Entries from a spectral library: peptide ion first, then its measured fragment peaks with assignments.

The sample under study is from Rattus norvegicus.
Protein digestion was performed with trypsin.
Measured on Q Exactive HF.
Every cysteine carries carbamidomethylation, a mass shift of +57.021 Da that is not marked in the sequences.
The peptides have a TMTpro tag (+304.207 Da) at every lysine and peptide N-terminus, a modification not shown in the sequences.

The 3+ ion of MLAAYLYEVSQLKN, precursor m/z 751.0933
1) 110.071/46
2) 120.081/197
3) 136.076/739 <imm. Y>
4) 159.092/38
5) 169.097/32
6) 169.134/44
7) 183.149/35
8) 197.129/47
9) 216.098/55 <int SQ>
10) 226.119/55
11) 230.170/69
12) 249.160/42 <int YL-CO>
13) 255.112/57
14) 265.119/51 <int YE-CO>
15) 277.155/41 <int YL>
16) 293.114/133 <int YE>
17) 294.183/32
18) 297.156/104
19) 305.215/139 <whole tag>
20) 323.225/41
21) 325.187/37
22) 348.257/59
23) 388.289/137
24) 396.224/68
25) 407.265/41
26) 436.255/66 <b1+>
27) 451.320/312
28) 461.305/64
29) 507.338/39
30) 522.357/35
31) 546.394/38 <int LK>
32) 548.337/46 <y2-NH3+>
33) 548.374/32
34) 549.341/80 <b2+>
35) 564.405/32
36) 565.364/288 <y2+>
37) 598.389/150
38) 620.377/161 <b3+>
39) 651.349/32
40) 678.447/165 <y3+>
41) 691.414/660 <b4+>
42) 694.406/36
43) 698.461/74
44) 761.485/78 <int SQLK>
45) 780.404/35
46) 789.481/41 <y4-NH3+>
47) 798.414/92
48) 806.507/47 <y4+>
49) 811.544/57
50) 826.482/62 <a5+>
51) 854.477/999 <b5+>
52) 876.511/43 <y5-NH3+>
53) 893.538/132 <y5+>
54) 911.499/39
55) 967.562/674 <b6+>
56) 971.536/32
57) 992.608/38 <y6+>
58) 1007.667/109
59) 1040.541/161
60) 1104.719/532
61) 1130.624/72 <b7+>
62) 1130.716/89
63) 1259.668/92 <b8+>
64) 1500.840/57
Match confidence: confident

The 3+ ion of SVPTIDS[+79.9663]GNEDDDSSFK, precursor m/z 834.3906
1) 110.071/63
2) 120.081/78 <imm. F>
3) 136.075/58
4) 175.119/34
5) 181.097/45 <int PT-H2O>
6) 199.107/34 <int PT>
7) 230.170/94
8) 231.061/36 <int DD>
9) 241.093/45
10) 242.077/44
11) 244.092/36 <int NE>
12) 305.214/123 <whole tag>
13) 311.098/41
14) 323.225/45
15) 356.119/110
16) 374.235/37
17) 388.287/69
18) 427.218/34 <int PTID>
19) 450.316/39
20) 451.319/674 <y1+>
21) 463.319/180 <a2+>
22) 468.134/34
23) 473.304/134 <b2-H2O+>
24) 485.162/94
25) 490.311/59
26) 491.314/999 <b2+>
27) 556.798/34
28) 583.163/52
29) 597.384/34
30) 598.387/519 <y2+>
31) 600.189/50
32) 645.388/51
33) 661.420/71 <a4+>
34) 671.404/204 <b4-H2O+>
35) 685.419/447 <y3+>
36) 688.411/41
37) 689.414/638 <b4+>
38) 698.190/35
39) 715.213/39
40) 756.494/48
41) 758.473/41
42) 772.451/358 <y4+>
43) 774.503/135 <a5+>
44) 783.484/387
45) 801.495/36
46) 802.498/507 <b5+>
47) 830.243/39
48) 887.477/172 <y5+>
49) 984.492/44 <y6-H2O+>
50) 986.545/55 <b7-H3PO4+>
51) 1002.504/165 <y6+>
52) 1015.572/38
53) 1043.567/85 <b8-H3PO4+>
54) 1091.515/40
55) 1099.522/50 <y7-H2O+>
56) 1117.532/188 <y7+>
57) 1129.614/34
58) 1157.610/110 <b9-H3PO4+>
59) 1228.562/42 <y8-H2O+>
60) 1246.575/55 <y8+>
61) 1286.652/79 <b10-H3PO4+>
62) 2241.109/41
63) 2245.128/90
64) 2401.247/151
Match confidence: confident

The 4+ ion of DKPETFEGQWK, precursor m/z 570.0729
1) 110.071/57
2) 120.081/598 <imm. F>
3) 159.092/522 <imm. W>
4) 169.061/89
5) 170.060/63
6) 186.087/100 <int GQ>
7) 221.128/51 <int TF-CO>
8) 227.103/39 <int PE>
9) 230.170/86
10) 233.180/35
11) 249.123/47 <int TF>
12) 270.124/81
13) 277.118/60 <int FE>
14) 298.119/37
15) 305.214/97 <whole tag>
16) 310.140/54
17) 323.225/44
18) 388.288/82
19) 420.241/118 <b1+>
20) 426.274/68
21) 438.177/37
22) 450.317/66
23) 451.320/999 <y1+>
24) 620.373/270 <y2-NH3+>
25) 636.397/42
26) 637.399/764 <y2+>
27) 692.410/42
28) 697.425/42
29) 747.447/76 <y3-H2O+>
30) 748.432/61 <y3-NH3+>
31) 805.453/98 <y4-NH3+>
32) 822.479/78 <y4+>
33) 824.549/49 <a2+>
34) 852.543/528 <b2+>
35) 917.500/45
36) 1006.557/40
37) 1019.551/35
38) 1023.565/62
39) 1050.644/82 <a4+>
40) 1078.639/579 <b4+>
41) 1135.655/94
42) 1142.639/63
43) 1151.691/142 <a5+>
44) 1161.676/537 <b5-H2O+>
45) 1165.619/35
46) 1170.634/79
47) 1179.687/868 <b5+>
48) 1280.748/70
49) 1282.728/43
50) 1294.662/45
51) 1298.760/305 <a6+>
52) 1299.676/93
53) 1308.745/125 <b6-H2O+>
54) 1326.755/487 <b6+>
55) 1351.684/59
56) 1356.700/55
57) 1372.724/45
58) 1427.802/97 <a7+>
59) 1455.798/386 <b7+>
60) 1483.754/56
61) 1512.820/293 <b8+>
62) 1529.840/145
63) 1612.883/112 <a9+>
64) 1640.875/185 <b9+>
Match confidence: confident